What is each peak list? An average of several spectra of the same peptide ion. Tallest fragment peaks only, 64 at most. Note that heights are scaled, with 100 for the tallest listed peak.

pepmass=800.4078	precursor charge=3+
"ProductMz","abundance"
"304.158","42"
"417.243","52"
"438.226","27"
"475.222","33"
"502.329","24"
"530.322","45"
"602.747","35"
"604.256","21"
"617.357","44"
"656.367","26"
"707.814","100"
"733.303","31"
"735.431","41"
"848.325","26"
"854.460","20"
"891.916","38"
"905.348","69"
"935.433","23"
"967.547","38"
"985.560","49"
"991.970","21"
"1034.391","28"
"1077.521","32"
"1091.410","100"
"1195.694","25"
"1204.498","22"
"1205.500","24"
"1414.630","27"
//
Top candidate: GFVILSGPTIPIIGEGDEEANDR 99%
Matched intensity: 91%
Bonds covered: 13 of 22
Fragment ions: y4 = 475.222, y5 = 604.256, y6 = 733.303, y7 = 848.325, y8 = 905.348, y9 = 1034.391, y10 = 1091.410, y11 = 1204.498, y11++ = 602.747, y13 = 1414.630, y13++ = 707.814, y17++ = 891.916, y18++ = 935.433, y19++ = 991.970, b3 = 304.158, b4 = 417.243, b5 = 530.322, b6 = 617.357, b10 = 985.560, b12 = 1195.694, b7-H2O = 656.367, b9-H2O = 854.460, b10-H2O = 967.547, a5 = 502.329, y11 isotope = 1205.500

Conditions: Sample organism: Zea mays. Fragmentation: CID.